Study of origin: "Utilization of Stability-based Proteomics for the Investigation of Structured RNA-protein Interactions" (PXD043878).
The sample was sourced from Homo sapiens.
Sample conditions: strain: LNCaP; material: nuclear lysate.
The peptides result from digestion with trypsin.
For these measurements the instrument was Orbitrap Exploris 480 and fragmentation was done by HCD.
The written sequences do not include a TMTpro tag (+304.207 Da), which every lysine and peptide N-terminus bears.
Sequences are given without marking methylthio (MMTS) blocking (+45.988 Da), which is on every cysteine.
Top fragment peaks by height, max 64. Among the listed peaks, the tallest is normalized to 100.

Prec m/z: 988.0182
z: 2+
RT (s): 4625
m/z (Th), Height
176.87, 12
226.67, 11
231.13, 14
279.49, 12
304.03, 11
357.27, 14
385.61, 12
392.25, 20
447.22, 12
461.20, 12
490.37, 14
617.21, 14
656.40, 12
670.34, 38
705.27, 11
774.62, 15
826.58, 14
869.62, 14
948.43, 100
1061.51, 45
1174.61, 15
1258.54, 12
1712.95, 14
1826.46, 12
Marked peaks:
392.25: b1
670.34: b3
948.43: b5
1061.51: b6
1174.61: b7
Proposed peptides:
#1 SYDYDLIIIGGGSGGLA [fairly high]
Share of listed intensity explained: 47%; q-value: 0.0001; Taxon: Homo sapiens